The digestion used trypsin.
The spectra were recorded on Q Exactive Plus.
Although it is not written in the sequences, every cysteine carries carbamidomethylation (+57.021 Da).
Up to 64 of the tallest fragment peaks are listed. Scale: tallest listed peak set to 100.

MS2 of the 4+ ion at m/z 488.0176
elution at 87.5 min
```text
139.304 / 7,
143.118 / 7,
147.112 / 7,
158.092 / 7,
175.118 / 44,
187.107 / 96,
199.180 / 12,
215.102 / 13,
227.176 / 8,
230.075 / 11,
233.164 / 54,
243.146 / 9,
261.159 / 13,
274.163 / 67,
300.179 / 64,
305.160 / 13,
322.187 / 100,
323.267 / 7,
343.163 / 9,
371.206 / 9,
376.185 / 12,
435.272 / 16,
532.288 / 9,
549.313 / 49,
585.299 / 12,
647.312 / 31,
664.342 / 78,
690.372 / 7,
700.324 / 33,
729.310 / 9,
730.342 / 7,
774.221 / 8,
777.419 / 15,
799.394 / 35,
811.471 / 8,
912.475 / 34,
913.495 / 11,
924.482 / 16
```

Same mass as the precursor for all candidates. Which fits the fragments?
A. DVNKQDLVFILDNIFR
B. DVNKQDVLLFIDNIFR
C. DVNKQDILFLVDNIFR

B, sequence DVNKQDVLLFIDNIFR. Ion matches (b and y): 10 for A, 12 for B and 8 for C.

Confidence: near certain
Peak assignments: 158.092 y1-NH3; 175.118 y1; 187.107 a2; 199.180 int(LL-CO); 215.102 b2; 227.176 int(LL); 230.075 int(DN); 233.164 int(LF-CO); 243.146 int(NK); 261.159 int(LF); 305.160 y2-NH3; 322.187 y2; 343.163 int(QDV); 371.206 int(NKQ); 376.185 int(FID); 435.272 y3; 532.288 y4-NH3; 549.313 y4; 585.299 b5; 647.312 y5-NH3; 664.342 y5; 700.324 b6; 777.419 y6; 799.394 b7; 912.475 b8; 924.482 y7